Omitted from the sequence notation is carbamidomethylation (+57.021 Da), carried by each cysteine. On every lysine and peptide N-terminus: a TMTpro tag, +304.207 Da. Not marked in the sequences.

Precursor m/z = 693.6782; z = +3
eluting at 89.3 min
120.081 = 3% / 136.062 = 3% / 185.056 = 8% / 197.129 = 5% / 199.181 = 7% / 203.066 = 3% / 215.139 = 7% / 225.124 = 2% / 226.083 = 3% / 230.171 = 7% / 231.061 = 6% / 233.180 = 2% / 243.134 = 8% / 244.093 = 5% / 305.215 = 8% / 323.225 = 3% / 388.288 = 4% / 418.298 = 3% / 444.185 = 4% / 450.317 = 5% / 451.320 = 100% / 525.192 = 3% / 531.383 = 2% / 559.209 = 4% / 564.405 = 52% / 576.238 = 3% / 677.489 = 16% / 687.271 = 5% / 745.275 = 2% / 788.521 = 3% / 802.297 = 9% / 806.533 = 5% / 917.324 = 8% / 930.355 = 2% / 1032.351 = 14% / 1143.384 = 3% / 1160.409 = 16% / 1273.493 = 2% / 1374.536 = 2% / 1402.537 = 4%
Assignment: S[Phospho]IMDNFT[Phospho]EIIK (probable, 85%)
Modifications: phosphorylation on S1 and phosphorylation on T7
Calculated mass: 2078.0057 Da
Precursor mass error: +3.4 ppm
Matched intensity: 60%
Cleavages seen: 4 of 10
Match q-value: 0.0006
From protein: Mediator of RNA polymerase II transcription subunit 22 (Med22, Q62276)
Residues: 28-38
Organism: Mus musculus
Matched peaks: 451.320 y1 | 564.405 y2 | 677.489 y3 | 243.134 internal-EI | 305.215 cleaved tag | 215.139 internal-EI-CO | 806.533 y4 | 1402.537 b8 | 788.521 y4-H2O | 120.081 F immonium | 225.124 internal-EI-H2O | 1374.536 a8 | 1273.493 b7

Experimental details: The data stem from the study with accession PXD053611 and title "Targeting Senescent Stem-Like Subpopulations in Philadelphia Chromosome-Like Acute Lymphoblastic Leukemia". Sample from Mus musculus. Cells were lysed, digested, desalted and labelled with TMT16, then pooled. The pool was separated by high-pH HPLC into 40 fractions concatenated to 20. Phosphopeptides were enriched with TiO2 and analysed on a Q Exactive HF. Experimental condition: run type: fraction series; material: leukemia cells from xenograft; health: CRLF2-rearranged Ph-like B-cell acute lymphoblastic leukemia; treatment: ruxolitinib in vivo; extract: TiO2 phosphopeptide enrichment; mixed channels: ruxolitinib 0, 3, 7, 28, 56 days in two xenograft models; fraction: 6. Enzyme: trypsin. These are HCD spectra acquired on Q Exactive HF.